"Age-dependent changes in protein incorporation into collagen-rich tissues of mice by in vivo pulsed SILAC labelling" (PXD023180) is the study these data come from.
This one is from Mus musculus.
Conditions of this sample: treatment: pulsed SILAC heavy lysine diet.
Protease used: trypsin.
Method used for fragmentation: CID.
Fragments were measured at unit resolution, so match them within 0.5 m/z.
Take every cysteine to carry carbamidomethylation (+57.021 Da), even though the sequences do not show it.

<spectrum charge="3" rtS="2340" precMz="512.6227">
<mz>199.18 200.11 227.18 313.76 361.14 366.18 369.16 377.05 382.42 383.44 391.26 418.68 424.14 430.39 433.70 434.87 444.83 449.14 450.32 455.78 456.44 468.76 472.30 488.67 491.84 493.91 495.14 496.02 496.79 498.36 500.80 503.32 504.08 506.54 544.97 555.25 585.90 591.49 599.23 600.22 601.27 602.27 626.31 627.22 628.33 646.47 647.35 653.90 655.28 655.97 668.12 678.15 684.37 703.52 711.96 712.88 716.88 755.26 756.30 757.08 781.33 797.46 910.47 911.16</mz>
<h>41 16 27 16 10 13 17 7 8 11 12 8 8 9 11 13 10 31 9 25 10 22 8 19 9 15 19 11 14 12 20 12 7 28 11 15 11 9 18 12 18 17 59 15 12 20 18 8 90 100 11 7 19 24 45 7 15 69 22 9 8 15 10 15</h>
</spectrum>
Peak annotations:
199.18,a2
227.18,b2
361.14,b3
366.18,y3
382.42,b6-H2O^2+
391.26,b6^2+
455.78,b7^2+
472.30,b4-H2O
585.90,b9^2+
626.31,y5
627.22,y5 13C
655.28,y10^2+
711.96,y11^2+
755.26,y6
756.30,y6 13C
781.33,b6
910.47,b7
Ranking:
* LLK[+6.0201]EYQELM[+15.9949]NVK[+6.0201] [99%]
Formula: C56[13C]12H114N16O21S | Calculated monoisotopic mass: 1534.8468 Da | Precursor error: -0.3 ppm | Share of listed intensity explained: 39% | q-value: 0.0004 | Neutral mass: 1534.846 Da | Order not fixed by the main ion series: E4-Q6, L8-M9, N10-K12